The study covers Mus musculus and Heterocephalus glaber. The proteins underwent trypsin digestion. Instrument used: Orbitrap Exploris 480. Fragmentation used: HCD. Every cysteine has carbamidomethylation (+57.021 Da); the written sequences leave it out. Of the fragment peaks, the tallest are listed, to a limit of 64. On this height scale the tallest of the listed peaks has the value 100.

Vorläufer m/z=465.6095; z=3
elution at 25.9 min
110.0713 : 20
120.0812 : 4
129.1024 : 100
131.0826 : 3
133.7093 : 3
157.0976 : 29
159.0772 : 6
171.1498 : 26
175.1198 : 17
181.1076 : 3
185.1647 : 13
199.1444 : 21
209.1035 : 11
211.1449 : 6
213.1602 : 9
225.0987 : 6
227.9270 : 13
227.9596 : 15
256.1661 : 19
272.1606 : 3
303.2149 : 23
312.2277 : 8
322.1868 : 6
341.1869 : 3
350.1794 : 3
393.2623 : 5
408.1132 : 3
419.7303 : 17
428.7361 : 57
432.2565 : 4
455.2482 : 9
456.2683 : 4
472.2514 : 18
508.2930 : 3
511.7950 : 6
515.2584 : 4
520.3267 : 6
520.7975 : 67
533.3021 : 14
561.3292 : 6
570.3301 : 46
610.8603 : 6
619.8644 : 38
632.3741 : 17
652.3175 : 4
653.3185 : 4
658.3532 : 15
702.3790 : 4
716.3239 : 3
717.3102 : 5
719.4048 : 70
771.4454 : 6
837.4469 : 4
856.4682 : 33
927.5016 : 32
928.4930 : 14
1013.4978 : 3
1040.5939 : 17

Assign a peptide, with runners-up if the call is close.
GVVVLAHSVTEKR
Probability correct: 99%
Runners-up: none close

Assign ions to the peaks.
110.0713 immonium H; 129.1024 a_2; 157.0976 b_2; 171.1498 int. VV-CO; 175.1198 y_1; 181.1076 int. AH-CO; 185.1647 int. VL-CO; 199.1444 int. VV; 209.1035 int. AH; 213.1602 int. VL; 225.0987 int. HS; 256.1661 b_3; 303.2149 y_2; 312.2277 int. VVL; 322.1868 int. LAH; 419.7303 y_7-H2O^2; 428.7361 y_7^2; 432.2565 y_3; 455.2482 y_8-H2O^2; 511.7950 y_9-H2O^2; 520.7975 y_9^2; 533.3021 y_4; 561.3292 y_10-H2O^2; 570.3301 y_10^2; 610.8603 b_12^2; 619.8644 y_11^2; 632.3741 y_5; 702.3790 y_6-NH3; 719.4048 y_6; 856.4682 y_7; 927.5016 y_8; 1040.5939 y_9

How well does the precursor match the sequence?
Calculated m/z 465.6087 implies an error of +1.8 ppm.

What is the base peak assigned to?
Ion: a_2. m/z: 129.1024. Corresponds to the first 2 residues (GV), charge 1+, minus CO.

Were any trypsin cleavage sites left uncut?
1 missed, following K12.

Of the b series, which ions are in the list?
b2, b3 and b12.